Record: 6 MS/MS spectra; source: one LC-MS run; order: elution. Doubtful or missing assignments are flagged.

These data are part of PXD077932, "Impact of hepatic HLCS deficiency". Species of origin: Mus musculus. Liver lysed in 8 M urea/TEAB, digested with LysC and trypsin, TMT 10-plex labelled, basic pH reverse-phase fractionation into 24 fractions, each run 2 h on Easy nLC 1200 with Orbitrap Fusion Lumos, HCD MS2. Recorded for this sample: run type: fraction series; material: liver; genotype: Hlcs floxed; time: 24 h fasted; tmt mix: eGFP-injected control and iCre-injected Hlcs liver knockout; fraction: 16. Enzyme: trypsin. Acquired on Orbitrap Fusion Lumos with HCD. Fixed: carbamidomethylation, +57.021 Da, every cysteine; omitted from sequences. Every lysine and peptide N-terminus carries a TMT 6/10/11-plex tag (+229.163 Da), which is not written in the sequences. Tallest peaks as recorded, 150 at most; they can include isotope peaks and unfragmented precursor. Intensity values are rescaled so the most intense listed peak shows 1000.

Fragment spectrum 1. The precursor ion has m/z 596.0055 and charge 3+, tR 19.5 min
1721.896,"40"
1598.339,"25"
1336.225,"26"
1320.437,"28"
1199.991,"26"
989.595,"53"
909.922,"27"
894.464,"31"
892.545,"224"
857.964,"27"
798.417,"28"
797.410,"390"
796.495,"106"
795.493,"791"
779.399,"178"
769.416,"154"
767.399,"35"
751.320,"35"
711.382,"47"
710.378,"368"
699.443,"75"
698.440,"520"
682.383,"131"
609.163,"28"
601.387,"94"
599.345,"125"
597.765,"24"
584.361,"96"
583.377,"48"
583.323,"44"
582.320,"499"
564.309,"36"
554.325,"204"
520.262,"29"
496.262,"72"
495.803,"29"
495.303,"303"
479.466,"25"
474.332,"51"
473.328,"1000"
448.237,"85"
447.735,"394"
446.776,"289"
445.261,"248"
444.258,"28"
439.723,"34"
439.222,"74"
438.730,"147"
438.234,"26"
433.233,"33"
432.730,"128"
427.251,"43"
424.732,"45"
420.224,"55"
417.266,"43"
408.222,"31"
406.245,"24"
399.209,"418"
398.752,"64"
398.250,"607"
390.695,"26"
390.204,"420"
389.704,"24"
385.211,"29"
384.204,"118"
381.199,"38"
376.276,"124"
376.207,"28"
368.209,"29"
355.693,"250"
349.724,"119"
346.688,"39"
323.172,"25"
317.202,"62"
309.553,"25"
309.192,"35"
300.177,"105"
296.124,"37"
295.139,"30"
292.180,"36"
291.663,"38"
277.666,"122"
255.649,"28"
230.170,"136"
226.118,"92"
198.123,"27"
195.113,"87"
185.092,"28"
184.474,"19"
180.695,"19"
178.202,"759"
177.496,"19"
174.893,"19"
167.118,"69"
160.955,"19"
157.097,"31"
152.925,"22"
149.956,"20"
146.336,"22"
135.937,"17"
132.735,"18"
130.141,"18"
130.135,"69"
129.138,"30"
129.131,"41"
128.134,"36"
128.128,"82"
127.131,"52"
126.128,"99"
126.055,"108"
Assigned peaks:
376.28 → y(1)+ +K
473.33 → y(2)+ +P
601.39 → y(3)+ +Q
698.44 → y(4)+ +P
349.72 → y(4)++
795.49 → y(5)+ +P
398.25 → y(5)++
892.55 → y(6)+ +P
446.78 → y(6)++
989.60 → y(7)+ +P
495.30 → y(7)++
317.20 → b(1)+ +S
445.26 → b(2)+ +Q
582.32 → b(3)+ +H
291.66 → b(3)++
710.38 → b(4)+ +Q
355.69 → b(4)++
797.41 → b(5)+ +S
399.21 → b(5)++
894.46 → b(6)+ +P
447.74 → b(6)++
496.26 → b(7)++ +P
583.38 → y(3)-H2O+
584.36 → y(3)-NH3+
427.25 → b(2)-H2O+
564.31 → b(3)-H2O+
346.69 → b(4)-H2O++
779.40 → b(5)-H2O+
390.20 → b(5)-H2O++
390.70 → b(5)-NH3++
438.73 → b(6)-H2O++
439.22 → b(6)-NH3++
417.27 → a(2)+
554.33 → a(3)+
682.38 → a(4)+
769.42 → a(5)+
157.10 → int. SP-CO
167.12 → int. PP-CO
185.09 → int. SP
195.11 → int. PP
198.12 → int. PQ-CO
226.12 → int. PQ
323.17 → int. PPQ
420.22 → int. PPPQ
230.17 → intact tag
126.13 → tag reporter
127.13 → tag reporter
128.13 → tag reporter
128.13 → tag reporter
129.13 → tag reporter
129.14 → tag reporter
130.14 → tag reporter
130.14 → tag reporter
398.75 → y(5)++ isotope
439.72 → b(6)-NH3++ isotope
448.24 → b(6)++ isotope
474.33 → y(2)+ isotope
495.80 → y(7)++ isotope
583.32 → b(3)+ isotope
699.44 → y(4)+ isotope
711.38 → b(4)+ isotope
796.50 → y(5)+ isotope
798.42 → b(5)+ isotope
Top candidate: SQHQSPPPPQPK
Confidence: secure, 99%
Calculated mass: 1784.9939 Da
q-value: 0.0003

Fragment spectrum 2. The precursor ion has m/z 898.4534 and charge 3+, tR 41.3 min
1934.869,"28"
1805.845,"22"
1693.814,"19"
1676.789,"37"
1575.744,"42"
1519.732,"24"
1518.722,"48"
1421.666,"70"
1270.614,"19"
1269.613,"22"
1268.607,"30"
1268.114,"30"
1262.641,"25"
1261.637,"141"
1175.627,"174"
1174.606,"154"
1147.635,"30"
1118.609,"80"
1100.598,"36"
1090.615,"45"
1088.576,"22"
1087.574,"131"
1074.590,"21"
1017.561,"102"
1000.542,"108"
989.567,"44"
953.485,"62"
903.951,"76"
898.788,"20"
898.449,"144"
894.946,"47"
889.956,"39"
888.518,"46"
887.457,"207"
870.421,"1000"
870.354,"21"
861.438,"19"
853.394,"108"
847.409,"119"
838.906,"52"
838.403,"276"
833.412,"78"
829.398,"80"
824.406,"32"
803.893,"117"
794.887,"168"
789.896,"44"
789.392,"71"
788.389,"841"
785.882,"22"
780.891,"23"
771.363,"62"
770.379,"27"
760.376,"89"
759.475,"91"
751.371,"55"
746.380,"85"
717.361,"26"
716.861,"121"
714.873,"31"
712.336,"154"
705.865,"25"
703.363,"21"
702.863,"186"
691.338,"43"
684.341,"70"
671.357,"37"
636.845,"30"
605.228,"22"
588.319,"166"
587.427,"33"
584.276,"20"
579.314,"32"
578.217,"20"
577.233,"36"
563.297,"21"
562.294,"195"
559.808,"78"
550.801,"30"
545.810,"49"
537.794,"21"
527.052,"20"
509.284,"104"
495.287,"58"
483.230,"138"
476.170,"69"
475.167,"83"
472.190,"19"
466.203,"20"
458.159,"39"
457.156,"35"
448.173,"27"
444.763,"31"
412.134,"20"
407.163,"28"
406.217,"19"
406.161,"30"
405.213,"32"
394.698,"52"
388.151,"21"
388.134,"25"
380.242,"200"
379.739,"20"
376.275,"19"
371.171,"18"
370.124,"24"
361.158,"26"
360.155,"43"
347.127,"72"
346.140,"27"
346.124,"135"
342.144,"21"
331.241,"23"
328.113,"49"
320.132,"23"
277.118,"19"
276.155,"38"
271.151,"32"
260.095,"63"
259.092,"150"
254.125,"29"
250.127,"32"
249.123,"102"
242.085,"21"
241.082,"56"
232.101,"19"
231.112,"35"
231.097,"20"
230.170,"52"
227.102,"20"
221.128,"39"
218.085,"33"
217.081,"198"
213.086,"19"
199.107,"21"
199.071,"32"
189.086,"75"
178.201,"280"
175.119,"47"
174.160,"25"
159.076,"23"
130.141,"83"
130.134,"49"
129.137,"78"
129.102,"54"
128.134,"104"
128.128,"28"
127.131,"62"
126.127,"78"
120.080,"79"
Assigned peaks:
175.12 → y(1)+ +R
562.29 → y(6)+
691.34 → y(7)+ +E
788.39 → y(8)+ +P
394.70 → y(8)++
887.46 → y(9)+ +V
1000.54 → y(10)+ +L
1087.57 → y(11)+ +S
1174.61 → y(12)+ +S
1261.64 → y(13)+ +S
1421.67 → y(14)+ +C
1518.72 → y(15)+ +P
1575.74 → y(16)+ +G
1676.79 → y(17)+ +T
1805.85 → y(18)+ +E
1934.87 → y(19)+ +E
587.43 → b(1)+ +K
759.48 → b(3)+ +GD
380.24 → b(3)++
888.52 → b(4)+ +E
444.76 → b(4)++
1017.56 → b(5)+ +E
509.28 → b(5)++
1118.61 → b(6)+ +T
559.81 → b(6)++
1175.63 → b(7)+ +G
588.32 → b(7)++
636.85 → b(8)++ +P
716.86 → b(9)++ +C
760.38 → b(10)++ +S
803.89 → b(11)++ +S
1693.81 → b(12)+ +S
847.41 → b(12)++
903.95 → b(13)++ +L
953.49 → b(14)++ +V
770.38 → y(8)-H2O+
771.36 → y(8)-NH3+
1100.60 → b(6)-H2O+
550.80 → b(6)-H2O++
579.31 → b(7)-H2O++
751.37 → b(10)-H2O++
794.89 → b(11)-H2O++
838.40 → b(12)-H2O++
894.95 → b(13)-H2O++
989.57 → a(5)+
1090.62 → a(6)+
1147.64 → a(7)+
898.45 → prec+++
159.08 → int. TG
199.11 → int. PE-CO
213.09 → int. ET-H2O
227.10 → int. PE
231.10 → int. ET
241.08 → int. EE-H2O
259.09 → int. EE
475.17 → int. DEET
230.17 → intact tag
126.13 → tag reporter
127.13 → tag reporter
128.13 → tag reporter
128.13 → tag reporter
129.14 → tag reporter
130.13 → tag reporter
130.14 → tag reporter
242.09 → int. EE-H2O isotope
260.10 → int. EE isotope
563.30 → y(6)+ isotope
717.36 → b(9)++ isotope
789.39 → y(8)+ isotope
838.91 → b(12)-H2O++ isotope
898.79 → prec+++ isotope
1088.58 → y(11)+ isotope
1262.64 → y(13)+ isotope
1519.73 → y(15)+ isotope
Top candidate: KGDEETGPCSSSLVPEGTGATR
Confidence: secure, 99%
Calculated mass: 2692.3380 Da
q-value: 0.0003

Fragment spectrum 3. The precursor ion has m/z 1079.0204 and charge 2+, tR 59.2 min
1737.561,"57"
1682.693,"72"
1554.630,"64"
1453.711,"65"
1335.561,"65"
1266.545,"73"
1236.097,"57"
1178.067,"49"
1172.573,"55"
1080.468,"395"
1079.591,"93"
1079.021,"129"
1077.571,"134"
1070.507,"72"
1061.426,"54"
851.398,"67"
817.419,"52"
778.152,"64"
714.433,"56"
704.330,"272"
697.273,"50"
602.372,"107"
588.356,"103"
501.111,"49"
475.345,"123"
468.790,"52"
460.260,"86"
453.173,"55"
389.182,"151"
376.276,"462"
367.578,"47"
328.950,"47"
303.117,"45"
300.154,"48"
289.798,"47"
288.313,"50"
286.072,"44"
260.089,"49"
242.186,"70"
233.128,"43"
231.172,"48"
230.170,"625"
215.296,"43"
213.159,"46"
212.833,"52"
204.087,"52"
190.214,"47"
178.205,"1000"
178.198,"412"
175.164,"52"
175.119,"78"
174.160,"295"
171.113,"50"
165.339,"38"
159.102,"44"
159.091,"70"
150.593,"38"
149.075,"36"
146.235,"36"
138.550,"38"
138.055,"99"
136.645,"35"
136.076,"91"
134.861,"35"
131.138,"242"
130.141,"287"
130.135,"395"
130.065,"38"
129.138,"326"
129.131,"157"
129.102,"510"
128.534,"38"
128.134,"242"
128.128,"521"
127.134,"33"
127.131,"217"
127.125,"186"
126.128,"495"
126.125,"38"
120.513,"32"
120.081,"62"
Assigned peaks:
376.28 → y(1)+ +K
475.35 → y(2)+ +V
1453.71 → y(9)+
460.26 → b(2)+ +TE
704.33 → b(4)+ +ED
851.40 → b(5)+ +F
1266.55 → b(8)+ +NDW
1554.63 → b(10)+ +CQ
1682.69 → b(11)+ +Q
714.43 → y(4)-NH3+
1070.51 → prec-NH3++
1079.02 → prec++
120.08 → immonium F
159.09 → immonium W
230.17 → intact tag
126.13 → tag reporter
126.13 → tag reporter
127.13 → tag reporter
127.13 → tag reporter
127.13 → tag reporter
128.13 → tag reporter
128.13 → tag reporter
129.13 → tag reporter
129.14 → tag reporter
130.14 → tag reporter
130.14 → tag reporter
131.14 → tag reporter
231.17 → intact tag isotope
Top candidate: TEEDFNDWCQQVK
Confidence: secure, 99%
Calculated mass: 2156.0250 Da
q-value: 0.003

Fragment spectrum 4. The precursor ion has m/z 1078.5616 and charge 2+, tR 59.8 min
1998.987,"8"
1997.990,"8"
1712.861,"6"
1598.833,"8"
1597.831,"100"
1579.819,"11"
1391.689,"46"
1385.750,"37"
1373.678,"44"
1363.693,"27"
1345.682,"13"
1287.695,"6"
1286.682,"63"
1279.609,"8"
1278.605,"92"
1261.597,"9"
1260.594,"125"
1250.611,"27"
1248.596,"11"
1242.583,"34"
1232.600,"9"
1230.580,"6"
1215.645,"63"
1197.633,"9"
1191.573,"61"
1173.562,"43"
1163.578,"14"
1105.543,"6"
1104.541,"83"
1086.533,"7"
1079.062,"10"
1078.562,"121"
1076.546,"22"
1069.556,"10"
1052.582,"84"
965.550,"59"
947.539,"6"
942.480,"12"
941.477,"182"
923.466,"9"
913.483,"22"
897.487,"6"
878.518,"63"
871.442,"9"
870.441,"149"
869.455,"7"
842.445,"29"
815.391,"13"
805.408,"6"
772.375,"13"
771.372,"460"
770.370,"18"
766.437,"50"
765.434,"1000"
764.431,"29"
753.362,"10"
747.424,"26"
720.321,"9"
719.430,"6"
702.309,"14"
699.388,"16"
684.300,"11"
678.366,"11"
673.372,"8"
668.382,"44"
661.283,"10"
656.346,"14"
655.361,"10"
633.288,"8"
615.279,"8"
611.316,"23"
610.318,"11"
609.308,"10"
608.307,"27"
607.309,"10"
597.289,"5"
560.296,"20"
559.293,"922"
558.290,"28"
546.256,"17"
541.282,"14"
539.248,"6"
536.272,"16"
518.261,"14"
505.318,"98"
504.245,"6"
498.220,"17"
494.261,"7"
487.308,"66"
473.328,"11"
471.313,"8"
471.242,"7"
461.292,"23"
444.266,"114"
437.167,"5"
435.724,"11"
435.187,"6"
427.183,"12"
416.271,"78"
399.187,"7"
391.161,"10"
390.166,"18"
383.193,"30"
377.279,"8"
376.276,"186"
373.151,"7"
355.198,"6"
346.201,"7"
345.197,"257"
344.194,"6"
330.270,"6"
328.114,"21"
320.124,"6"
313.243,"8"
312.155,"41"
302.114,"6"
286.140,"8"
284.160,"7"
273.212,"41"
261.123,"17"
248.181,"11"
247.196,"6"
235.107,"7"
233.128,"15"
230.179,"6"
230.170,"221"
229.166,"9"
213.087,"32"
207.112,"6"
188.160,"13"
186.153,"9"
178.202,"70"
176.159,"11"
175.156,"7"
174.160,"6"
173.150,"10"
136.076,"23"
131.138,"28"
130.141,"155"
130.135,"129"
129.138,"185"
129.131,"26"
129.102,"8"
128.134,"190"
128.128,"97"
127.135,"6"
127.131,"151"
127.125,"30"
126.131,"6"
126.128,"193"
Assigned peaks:
376.28 → y(1)+ +K
505.32 → y(2)+ +E
668.38 → y(3)+ +Y
765.43 → y(4)+ +P
878.52 → y(5)+ +I
965.55 → y(6)+ +S
1052.58 → y(7)+ +S
1215.65 → y(8)+ +Y
1286.68 → y(9)+ +A
1385.75 → y(10)+ +V
1597.83 → y(12)+ +PD
1712.86 → y(13)+ +D
345.20 → b(1)+ +D
444.27 → b(2)+ +V
559.29 → b(3)+ +D
656.35 → b(4)+ +P
771.37 → b(5)+ +D
870.44 → b(6)+ +V
941.48 → b(7)+ +A
1104.54 → b(8)+ +Y
1191.57 → b(9)+ +S
1278.61 → b(10)+ +S
1391.69 → b(11)+ +I
487.31 → y(2)-H2O+
747.42 → y(4)-H2O+
947.54 → y(6)-H2O+
1197.63 → y(8)-H2O+
1579.82 → y(12)-H2O+
541.28 → b(3)-H2O+
753.36 → b(5)-H2O+
923.47 → b(7)-H2O+
1086.53 → b(8)-H2O+
1173.56 → b(9)-H2O+
1260.59 → b(10)-H2O+
1373.68 → b(11)-H2O+
416.27 → a(2)+
842.45 → a(6)+
913.48 → a(7)+
1076.55 → a(8)+
1163.58 → a(9)+
1250.61 → a(10)+
1363.69 → a(11)+
1069.56 → prec-H2O++
1078.56 → prec++
207.11 → int. AY-CO
213.09 → int. DP
233.13 → int. PY-CO
235.11 → int. AY
261.12 → int. PY
286.14 → int. DVA
312.16 → int. VDP
328.11 → int. DPD
383.19 → int. PDVA
390.17 → int. PYE
427.18 → int. VDPD
546.26 → int. PDVAY
633.29 → int. PDVAYS
136.08 → immonium Y
230.17 → intact tag
126.13 → tag reporter
126.13 → tag reporter
127.13 → tag reporter
127.13 → tag reporter
127.14 → tag reporter
128.13 → tag reporter
128.13 → tag reporter
129.13 → tag reporter
129.14 → tag reporter
130.14 → tag reporter
130.14 → tag reporter
131.14 → tag reporter
346.20 → b(1)+ isotope
377.28 → y(1)+ isotope
560.30 → b(3)+ isotope
766.44 → y(4)+ isotope
772.38 → b(5)+ isotope
871.44 → b(6)+ isotope
942.48 → b(7)+ isotope
1079.06 → prec++ isotope
1105.54 → b(8)+ isotope
1261.60 → b(10)-H2O+ isotope
1279.61 → b(10)+ isotope
1287.70 → y(9)+ isotope
1598.83 → y(12)+ isotope
Top candidate: DVDPDVAYSSIPYEK
Confidence: secure, 99%
Calculated mass: 2155.1091 Da
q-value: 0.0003

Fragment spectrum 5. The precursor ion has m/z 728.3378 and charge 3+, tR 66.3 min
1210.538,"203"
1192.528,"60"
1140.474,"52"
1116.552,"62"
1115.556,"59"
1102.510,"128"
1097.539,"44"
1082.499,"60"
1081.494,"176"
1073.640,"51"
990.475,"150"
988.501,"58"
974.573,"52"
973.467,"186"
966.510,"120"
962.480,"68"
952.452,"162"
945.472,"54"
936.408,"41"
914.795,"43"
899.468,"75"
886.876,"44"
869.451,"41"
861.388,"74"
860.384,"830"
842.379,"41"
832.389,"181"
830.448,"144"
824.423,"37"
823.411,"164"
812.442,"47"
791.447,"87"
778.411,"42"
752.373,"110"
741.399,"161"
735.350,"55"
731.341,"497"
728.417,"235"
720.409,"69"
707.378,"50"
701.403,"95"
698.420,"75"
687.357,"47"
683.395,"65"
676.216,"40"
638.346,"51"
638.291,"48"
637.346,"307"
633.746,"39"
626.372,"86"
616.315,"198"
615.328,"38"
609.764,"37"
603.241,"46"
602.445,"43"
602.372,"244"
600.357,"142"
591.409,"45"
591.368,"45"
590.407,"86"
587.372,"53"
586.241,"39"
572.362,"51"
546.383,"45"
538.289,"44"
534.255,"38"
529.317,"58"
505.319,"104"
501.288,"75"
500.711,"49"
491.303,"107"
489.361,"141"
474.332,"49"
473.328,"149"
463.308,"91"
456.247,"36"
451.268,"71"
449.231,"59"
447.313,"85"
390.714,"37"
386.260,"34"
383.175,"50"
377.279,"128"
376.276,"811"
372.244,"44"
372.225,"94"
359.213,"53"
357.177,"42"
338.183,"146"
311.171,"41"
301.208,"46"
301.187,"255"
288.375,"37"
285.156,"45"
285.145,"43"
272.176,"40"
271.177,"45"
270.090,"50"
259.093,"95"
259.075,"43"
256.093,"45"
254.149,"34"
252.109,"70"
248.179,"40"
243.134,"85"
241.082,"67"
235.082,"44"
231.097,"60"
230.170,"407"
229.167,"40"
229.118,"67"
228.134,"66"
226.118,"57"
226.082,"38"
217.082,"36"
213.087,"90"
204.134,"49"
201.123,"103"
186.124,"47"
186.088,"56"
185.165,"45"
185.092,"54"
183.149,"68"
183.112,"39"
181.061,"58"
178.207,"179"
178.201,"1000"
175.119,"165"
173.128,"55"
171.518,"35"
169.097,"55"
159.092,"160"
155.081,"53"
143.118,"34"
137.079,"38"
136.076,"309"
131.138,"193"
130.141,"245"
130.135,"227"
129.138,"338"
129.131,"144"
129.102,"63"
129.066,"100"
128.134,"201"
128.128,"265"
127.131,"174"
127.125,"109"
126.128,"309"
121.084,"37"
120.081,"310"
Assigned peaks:
175.12 → y(1)+ +R
338.18 → y(2)+ +Y
451.27 → y(3)+ +I
637.35 → y(4)+ +W
752.37 → y(5)+ +D
823.41 → y(6)+ +A
952.45 → y(7)+ +E
1081.49 → y(8)+ +E
1210.54 → y(9)+ +E
301.21 → b(1)+ +A
372.24 → b(2)+ +A
501.29 → b(3)+ +E
616.32 → b(4)+ +D
731.34 → b(5)+ +D
860.38 → b(6)+ +E
973.47 → b(7)+ +L
1102.51 → b(8)+ +E
735.35 → y(5)-NH3+
1192.53 → y(9)-H2O+
842.38 → b(6)-H2O+
832.39 → a(6)+
945.47 → a(7)+
136.08 → immonium Y
159.09 → immonium W
230.17 → intact tag
126.13 → tag reporter
127.13 → tag reporter
127.13 → tag reporter
128.13 → tag reporter
128.13 → tag reporter
129.13 → tag reporter
129.14 → tag reporter
130.14 → tag reporter
130.14 → tag reporter
131.14 → tag reporter
137.08 → immonium Y isotope
638.35 → y(4)+ isotope
861.39 → b(6)+ isotope
1082.50 → y(8)+ isotope
Top candidate: AAEDDELEEEADWIYR
Confidence: secure, 99%
Calculated mass: 2181.9905 Da
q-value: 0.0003

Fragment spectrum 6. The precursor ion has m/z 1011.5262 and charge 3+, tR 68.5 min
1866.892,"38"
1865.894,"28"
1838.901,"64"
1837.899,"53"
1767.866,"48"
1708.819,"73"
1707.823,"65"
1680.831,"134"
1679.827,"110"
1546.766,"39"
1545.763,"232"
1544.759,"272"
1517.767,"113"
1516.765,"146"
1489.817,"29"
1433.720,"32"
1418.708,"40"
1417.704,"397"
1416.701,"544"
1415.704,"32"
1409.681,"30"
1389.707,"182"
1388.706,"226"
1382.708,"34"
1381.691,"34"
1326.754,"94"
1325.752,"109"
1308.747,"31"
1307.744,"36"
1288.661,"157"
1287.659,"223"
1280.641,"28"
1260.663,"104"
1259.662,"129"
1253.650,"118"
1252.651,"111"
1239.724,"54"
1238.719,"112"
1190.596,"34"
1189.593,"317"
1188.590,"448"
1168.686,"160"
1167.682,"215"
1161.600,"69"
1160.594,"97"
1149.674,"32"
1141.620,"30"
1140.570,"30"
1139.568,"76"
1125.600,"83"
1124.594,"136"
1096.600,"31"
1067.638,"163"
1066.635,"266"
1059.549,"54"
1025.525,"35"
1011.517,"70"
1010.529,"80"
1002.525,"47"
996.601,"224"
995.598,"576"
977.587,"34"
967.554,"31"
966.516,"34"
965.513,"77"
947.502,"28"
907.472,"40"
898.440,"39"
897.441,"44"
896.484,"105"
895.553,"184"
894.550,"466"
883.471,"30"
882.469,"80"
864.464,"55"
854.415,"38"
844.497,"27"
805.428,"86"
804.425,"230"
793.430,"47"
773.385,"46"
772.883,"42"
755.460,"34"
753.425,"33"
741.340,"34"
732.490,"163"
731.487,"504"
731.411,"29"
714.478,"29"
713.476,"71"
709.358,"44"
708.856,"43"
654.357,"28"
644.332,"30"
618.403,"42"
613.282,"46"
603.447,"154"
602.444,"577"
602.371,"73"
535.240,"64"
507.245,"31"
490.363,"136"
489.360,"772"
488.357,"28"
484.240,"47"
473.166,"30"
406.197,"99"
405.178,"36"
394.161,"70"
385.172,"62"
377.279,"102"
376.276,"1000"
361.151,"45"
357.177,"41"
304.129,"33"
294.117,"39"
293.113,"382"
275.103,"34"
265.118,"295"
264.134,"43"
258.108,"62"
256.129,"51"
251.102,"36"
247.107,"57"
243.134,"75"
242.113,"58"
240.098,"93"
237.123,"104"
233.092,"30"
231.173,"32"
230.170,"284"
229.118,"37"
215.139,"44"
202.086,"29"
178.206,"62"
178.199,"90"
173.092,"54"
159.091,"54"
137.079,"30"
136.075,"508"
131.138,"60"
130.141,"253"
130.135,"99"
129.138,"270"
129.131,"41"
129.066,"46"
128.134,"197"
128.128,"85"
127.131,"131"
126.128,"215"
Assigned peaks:
376.28 → y(1)+ +K
618.40 → y(3)+ +LE
755.46 → y(4)+ +H
793.43 → b(5)+
864.46 → b(6)+ +A
965.51 → b(7)+ +T
1280.64 → b(9)+ +WE
1409.68 → b(10)+ +E
1025.53 → y(14)-H2O++
947.50 → b(7)-H2O+
1381.69 → a(10)+
136.08 → immonium Y
159.09 → immonium W
230.17 → intact tag
126.13 → tag reporter
127.13 → tag reporter
128.13 → tag reporter
128.13 → tag reporter
129.13 → tag reporter
129.14 → tag reporter
130.14 → tag reporter
130.14 → tag reporter
131.14 → tag reporter
137.08 → immonium Y isotope
231.17 → intact tag isotope
377.28 → y(1)+ isotope
966.52 → b(7)+ isotope
Top candidate: GTYLEATWEEQLLEQQEHLEK
Confidence: favoured, 80%
Alternatives: GTYLEATWEEQLLEQQEHELK (outside chance, 5%)